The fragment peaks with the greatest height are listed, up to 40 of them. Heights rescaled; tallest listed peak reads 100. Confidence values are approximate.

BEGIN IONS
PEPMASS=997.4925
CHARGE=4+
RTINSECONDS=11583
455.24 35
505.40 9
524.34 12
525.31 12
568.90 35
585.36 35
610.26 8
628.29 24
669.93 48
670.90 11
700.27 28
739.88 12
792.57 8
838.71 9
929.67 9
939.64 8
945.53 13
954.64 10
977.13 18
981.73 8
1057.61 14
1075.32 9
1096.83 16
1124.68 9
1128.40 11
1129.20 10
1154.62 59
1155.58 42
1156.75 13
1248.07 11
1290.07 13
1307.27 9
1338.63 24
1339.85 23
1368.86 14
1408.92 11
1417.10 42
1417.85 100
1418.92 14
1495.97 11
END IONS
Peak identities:
b7(2+): 455.24
y5: 585.36
b4-H2O: 610.26
b4: 628.29
y12(2+): 669.93
y6: 700.27
y15(2+): 792.57
y9: 1057.61
b21-H3PO4(2+): 1096.83
y10: 1128.40
b10: 1154.62
b10 M+1: 1155.58
b24(2+): 1290.07
y12: 1338.63
y26(2+): 1368.86
y27(2+): 1417.10
Match: [TMT6plex]-AEPTPLASSAPPAGSLYSS[Phospho]PVNSSAPLAEDIDPELAR (prob. 0.45); else [TMT6plex]-AEPTPLASSAPPAGSLYS[Phospho]SPVNSSAPLAEDIDPELAR (prob. 0.10); else [TMT6plex]-AEPTPLASSAPPAGSLYSSPVNSS[Phospho]APLAEDIDPELAR (prob. 0.10); else [TMT6plex]-AEPTPLASSAPPAGS[Phospho]LYSSPVNSSAPLAEDIDPELAR (prob. 0.10)
Measured neutral mass: 3985.941 Da

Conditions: Sample source (organism): Mus musculus. Recorded for this sample: material: striatum; treatment: L-DOPA; extract: phosphopeptide enrichment (Fe-NTA). Protein digestion was performed with trypsin. Instrument and fragmentation method: Orbitrap Fusion, CID. Expect fragment mass errors of up to 0.5 m/z.